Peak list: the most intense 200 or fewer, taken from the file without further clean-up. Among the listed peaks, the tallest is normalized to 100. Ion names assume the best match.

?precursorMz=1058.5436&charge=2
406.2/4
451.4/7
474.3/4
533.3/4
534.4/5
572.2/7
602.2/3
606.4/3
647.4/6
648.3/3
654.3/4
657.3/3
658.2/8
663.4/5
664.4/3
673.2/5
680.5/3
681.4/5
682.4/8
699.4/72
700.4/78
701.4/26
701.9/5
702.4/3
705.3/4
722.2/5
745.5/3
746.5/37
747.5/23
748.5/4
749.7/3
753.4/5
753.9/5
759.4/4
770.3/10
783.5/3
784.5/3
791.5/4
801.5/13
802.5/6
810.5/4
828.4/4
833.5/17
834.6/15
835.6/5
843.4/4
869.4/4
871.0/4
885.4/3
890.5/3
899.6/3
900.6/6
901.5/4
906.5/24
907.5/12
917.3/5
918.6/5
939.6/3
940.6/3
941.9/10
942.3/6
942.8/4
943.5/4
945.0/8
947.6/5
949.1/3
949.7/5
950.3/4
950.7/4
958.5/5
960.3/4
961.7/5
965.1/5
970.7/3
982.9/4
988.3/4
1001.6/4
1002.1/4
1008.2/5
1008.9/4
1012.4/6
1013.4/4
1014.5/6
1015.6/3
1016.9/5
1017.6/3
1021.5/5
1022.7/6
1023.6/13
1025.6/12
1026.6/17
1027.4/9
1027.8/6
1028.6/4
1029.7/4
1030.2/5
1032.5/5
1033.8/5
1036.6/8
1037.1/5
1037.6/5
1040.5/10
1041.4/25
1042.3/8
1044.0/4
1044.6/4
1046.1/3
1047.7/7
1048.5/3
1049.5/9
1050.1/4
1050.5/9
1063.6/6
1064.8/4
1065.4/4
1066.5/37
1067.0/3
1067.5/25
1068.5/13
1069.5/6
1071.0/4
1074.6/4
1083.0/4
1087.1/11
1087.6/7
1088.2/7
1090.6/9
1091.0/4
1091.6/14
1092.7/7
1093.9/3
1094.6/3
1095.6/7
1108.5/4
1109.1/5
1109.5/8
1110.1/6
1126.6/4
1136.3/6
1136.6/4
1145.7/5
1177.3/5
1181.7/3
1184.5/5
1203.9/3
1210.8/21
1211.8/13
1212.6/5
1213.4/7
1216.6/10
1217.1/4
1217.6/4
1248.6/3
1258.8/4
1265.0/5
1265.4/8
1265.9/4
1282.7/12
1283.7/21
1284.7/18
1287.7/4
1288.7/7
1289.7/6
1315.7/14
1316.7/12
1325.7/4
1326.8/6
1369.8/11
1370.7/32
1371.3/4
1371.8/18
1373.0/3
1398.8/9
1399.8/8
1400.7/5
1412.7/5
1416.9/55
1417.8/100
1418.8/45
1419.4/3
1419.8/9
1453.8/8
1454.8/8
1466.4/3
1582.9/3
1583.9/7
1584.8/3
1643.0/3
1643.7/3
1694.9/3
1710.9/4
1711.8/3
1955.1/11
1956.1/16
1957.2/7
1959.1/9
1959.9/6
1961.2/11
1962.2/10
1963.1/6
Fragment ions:
y6: 700.4
b9: 1416.9
y6 13C: 701.4
b5: 906.5
y10: 1210.8
b8: 1315.7
y7: 801.5
y10 13C: 1211.8
a6: 1025.6
b5 13C: 907.5
b8 13C: 1316.7
b7: 1216.6
b9-H2O: 1398.8
parent-H2O++: 1049.5
b6-NH3: 1036.6
b9-H2O 13C: 1399.8
y12 13C: 1454.8
y12: 1453.8
y7 13C: 802.5
y8: 900.6
y9: 1063.6
b2: 534.4
b3: 663.4
y4: 474.3
y11: 1325.7
b4: 791.5
y14: 1710.9
y8 13C: 901.5
y14 13C: 1711.8
y7-NH3: 784.5
y13: 1582.9
y7-H2O: 783.5
Peptide: [TMTpro]-TQEQDFYVTPETVVR, probability 80%

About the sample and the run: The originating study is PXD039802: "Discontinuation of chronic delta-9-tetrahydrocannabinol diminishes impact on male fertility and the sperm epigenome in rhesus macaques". Species sampled: Macaca mulatta. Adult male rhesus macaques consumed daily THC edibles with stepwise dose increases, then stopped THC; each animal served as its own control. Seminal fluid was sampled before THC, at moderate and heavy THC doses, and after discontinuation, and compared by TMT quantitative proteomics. Digestion was done with trypsin. Tandem mass spectra were obtained on Orbitrap Fusion. Fragments were measured at unit resolution, so match them within 0.5 m/z.